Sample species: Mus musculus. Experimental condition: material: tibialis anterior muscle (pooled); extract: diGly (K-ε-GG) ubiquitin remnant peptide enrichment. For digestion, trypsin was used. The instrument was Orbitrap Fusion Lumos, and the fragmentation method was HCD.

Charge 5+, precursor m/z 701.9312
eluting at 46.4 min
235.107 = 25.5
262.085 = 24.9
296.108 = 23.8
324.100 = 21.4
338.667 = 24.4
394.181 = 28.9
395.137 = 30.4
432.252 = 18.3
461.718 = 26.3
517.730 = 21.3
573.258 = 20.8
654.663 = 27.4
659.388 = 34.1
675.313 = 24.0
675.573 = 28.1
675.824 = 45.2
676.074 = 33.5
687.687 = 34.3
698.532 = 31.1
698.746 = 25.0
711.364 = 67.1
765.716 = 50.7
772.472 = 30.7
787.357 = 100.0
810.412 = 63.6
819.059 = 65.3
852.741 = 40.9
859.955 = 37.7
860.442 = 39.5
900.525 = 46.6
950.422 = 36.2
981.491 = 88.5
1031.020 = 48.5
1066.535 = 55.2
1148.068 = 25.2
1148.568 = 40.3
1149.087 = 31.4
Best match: VDKGDSGQYTC(cam)YAVNEVGKDSC(cam)TAQLNIKER (0.90)
Modifications: carbamidomethylation on C11 and carbamidomethylation on C22
Formula: C145H233N43O54S2
Monoisotopic mass: 3504.6249 Da
Mass error: -1.5 ppm
Intensity explained: 79%
Backbone bonds with an ion: 13 of 30
Organism: Mus musculus
Precursor neutral mass: 3504.620 Da
Residues the ladder does not order: V1-Q8, N15-E16, G18-A24, N27-I28, K29-R31
Peak assignments:
| m/z | ion |
|---|---|
| 432.252 | y3 |
| 659.388 | y5 |
| 772.472 | y6 |
| 900.525 | y7 |
| 810.412 | y14^2 |
| 859.955 | y15^2 |
| 981.491 | y17^2 |
| 654.663 | y17^3 |
| 1031.020 | y18^2 |
| 687.687 | y18^3 |
| 1066.535 | y19^2 |
| 711.364 | y19^3 |
| 1148.068 | y20^2 |
| 765.716 | y20^3 |
| 819.059 | y21^3 |
| 852.741 | y22^3 |
| 787.357 | b8 |
| 394.181 | b8^2 |
| 950.422 | b9 |
| 517.730 | b10-NH3^2 |
| 698.532 | p-NH3^5 |
| 235.107 | int. YA |
| 262.085 | int. TC(cam) |
| 296.108 | int. C(cam)Y-CO |
| 324.100 | int. C(cam)Y |
| 395.137 | int. C(cam)YA |
| 1148.568 | y20^2 M+1 |